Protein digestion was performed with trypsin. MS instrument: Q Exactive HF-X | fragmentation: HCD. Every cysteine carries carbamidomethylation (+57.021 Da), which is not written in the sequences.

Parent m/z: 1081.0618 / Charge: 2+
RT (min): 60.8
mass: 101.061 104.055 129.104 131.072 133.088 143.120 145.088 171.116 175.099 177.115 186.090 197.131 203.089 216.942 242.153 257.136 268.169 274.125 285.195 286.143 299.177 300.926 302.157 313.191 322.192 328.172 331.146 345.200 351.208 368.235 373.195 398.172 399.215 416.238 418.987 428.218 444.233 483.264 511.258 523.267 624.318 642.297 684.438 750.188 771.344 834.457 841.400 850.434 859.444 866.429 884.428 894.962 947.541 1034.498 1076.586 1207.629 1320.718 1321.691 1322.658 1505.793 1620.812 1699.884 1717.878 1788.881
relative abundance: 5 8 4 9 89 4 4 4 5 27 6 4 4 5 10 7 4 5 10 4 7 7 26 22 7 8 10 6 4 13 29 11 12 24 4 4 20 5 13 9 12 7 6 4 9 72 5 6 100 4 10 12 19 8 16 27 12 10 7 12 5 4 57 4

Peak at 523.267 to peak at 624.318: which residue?
The gap is 101.051, which matches threonine (T), residue mass 101.048.

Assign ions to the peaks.
322.192 is y2 | 523.267 is y4 | 624.318 is y5 | 834.457 is y7 | 947.541 is y8 | 1076.586 is y9 | 1207.629 is y10 | 1320.718 is y11 | 1505.793 is y13 | 1620.812 is y14 | 1717.878 is y15 | 859.444 is y15(2+) | 894.962 is y16(2+) | 171.116 is b2 | 302.157 is b3 | 373.195 is b4 | 444.233 is b5 | 841.400 is b9 | 850.434 is y15-18(2+) | 143.120 is a2 | 345.200 is a4 | 416.238 is a5 | 186.090 is internal GQ | 203.089 is internal MA | 242.153 is internal QI | 274.125 is internal MAA | 299.177 is internal GQI | 398.172 is internal PN(deam)GQ | 511.258 is internal PN(deam)GQI | 642.297 is internal PN(deam)GQIM | 104.055 is imm. M

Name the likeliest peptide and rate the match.
GLMAAPN(deam)GQIMELPITSNFR
ID confidence: 99%
Lower-ranked matches: none